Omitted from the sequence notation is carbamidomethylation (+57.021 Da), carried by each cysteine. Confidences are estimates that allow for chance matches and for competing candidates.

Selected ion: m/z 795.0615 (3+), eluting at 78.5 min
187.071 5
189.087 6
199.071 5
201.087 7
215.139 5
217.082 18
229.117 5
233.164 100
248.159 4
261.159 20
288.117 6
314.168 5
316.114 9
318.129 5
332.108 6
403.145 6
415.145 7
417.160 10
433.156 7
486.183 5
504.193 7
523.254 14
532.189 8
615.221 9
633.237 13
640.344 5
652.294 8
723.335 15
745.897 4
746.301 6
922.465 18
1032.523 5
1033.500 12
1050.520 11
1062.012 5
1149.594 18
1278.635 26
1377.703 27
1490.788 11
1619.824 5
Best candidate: no confident match
Observed mass: 2382.163 Da

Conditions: organism=Hyphomicrobium sp. MC8b. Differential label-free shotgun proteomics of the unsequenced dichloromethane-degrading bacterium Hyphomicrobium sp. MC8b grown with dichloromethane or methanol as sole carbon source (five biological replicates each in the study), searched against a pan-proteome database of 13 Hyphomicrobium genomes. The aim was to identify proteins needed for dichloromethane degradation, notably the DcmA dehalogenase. The sample: strain: MC8b; material: cells; medium: mineral minimal medium; time: exponential phase; genome: PRJEB40967. enzyme=trypsin. The data come from Q Exactive HF.